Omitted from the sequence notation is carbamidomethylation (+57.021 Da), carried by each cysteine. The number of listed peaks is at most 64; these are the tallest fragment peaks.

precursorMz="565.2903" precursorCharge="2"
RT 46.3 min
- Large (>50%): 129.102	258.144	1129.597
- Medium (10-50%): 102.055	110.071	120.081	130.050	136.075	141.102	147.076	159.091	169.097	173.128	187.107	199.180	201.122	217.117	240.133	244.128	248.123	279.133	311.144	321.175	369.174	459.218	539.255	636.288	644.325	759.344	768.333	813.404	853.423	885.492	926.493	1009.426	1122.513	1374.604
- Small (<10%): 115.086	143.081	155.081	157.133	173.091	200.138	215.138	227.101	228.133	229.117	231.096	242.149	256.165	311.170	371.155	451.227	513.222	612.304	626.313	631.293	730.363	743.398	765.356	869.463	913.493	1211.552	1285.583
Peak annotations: 258.144 y3 +PAA, 143.081 b2 +AA, 256.165 b3 +I, 644.325 b7, 743.398 b8 +V, 240.133 y3-H2O, 369.174 y4-H2O, 626.313 b7-H2O, 115.086 a2, 102.055 imm E
Interpretation: AAISDSVVEPAA
Estimated probability: 90%
Alternatives: none
Chemical formula: C48H80N12O19; Monoisotopic mass: 1128.5663 Da; Precursor error: -0.2 ppm; Share of listed intensity explained: 18%; Backbone bonds with an ion: 5 of 11; Protein: Villin-1 (Vil1, Q62468); Position in protein: 238-249; Taxon: Mus musculus; Residues whose order the peaks leave open: S4-V7, P10-A12

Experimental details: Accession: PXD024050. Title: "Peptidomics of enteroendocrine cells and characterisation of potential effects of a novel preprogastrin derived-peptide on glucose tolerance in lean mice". Organism of origin: Mus musculus. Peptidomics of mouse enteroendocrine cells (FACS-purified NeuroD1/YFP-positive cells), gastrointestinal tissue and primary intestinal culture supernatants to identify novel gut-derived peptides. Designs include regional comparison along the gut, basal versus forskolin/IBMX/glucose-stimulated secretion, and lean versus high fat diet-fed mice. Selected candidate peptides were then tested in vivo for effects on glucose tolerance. No protease was used to prepare these peptides. MS/MS acquired on Q Exactive.